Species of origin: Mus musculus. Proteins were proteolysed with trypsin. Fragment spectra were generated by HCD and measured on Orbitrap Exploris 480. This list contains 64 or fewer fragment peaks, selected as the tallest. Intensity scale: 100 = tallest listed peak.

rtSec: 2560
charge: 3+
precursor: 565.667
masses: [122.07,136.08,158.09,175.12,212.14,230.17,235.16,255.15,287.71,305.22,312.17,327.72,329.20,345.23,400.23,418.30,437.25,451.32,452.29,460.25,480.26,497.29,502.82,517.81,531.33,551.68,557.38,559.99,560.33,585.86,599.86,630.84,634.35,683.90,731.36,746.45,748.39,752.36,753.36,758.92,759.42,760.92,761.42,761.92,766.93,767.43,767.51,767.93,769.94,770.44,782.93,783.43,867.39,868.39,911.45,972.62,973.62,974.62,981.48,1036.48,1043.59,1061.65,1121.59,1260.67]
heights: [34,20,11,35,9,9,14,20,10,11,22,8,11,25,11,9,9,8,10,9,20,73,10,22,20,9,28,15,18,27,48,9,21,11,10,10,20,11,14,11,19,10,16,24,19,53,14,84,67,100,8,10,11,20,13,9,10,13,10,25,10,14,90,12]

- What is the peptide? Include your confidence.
  1) (+304.21)-LRPLYNHPAGPR: 99%

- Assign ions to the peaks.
  y10 at 1121.59 | y5 at 497.29 | b7^2 at 599.86 | y1 at 175.12 | b2-NH3 at 557.38 | y3-NH3 at 312.17 | y6 at 634.35 | b6^2 at 531.33 | y7 at 748.39 | imm. Y at 136.08 | y5-NH3 at 480.26 | y2-NH3 at 255.15 | prec-NH3^3 iso1 at 560.33 | prec-NH3^3 at 559.99 | b4-NH3 at 767.51 | b6 at 1061.65 | y8 at 911.45 | y11-NH3 at 1260.67 | y4 at 400.23 | tag ion at 305.22 | y3 at 329.20 | y1-NH3 at 158.09 | b9^2 at 683.90 | y7-NH3 at 731.36 | b2^2 at 287.71 | y11-NH3^2 at 630.84 | b1 at 418.30 | b3-NH3^2 at 327.72

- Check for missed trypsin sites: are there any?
  No.

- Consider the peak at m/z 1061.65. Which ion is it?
  The peak at m/z 1061.65 is b6: the first 6 residues (LRPLYN), charge 1+.

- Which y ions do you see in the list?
  y1, y3, y4, y5, y6, y7, y8 and y10.

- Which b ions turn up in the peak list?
  b1, b2, b6, b7 and b9.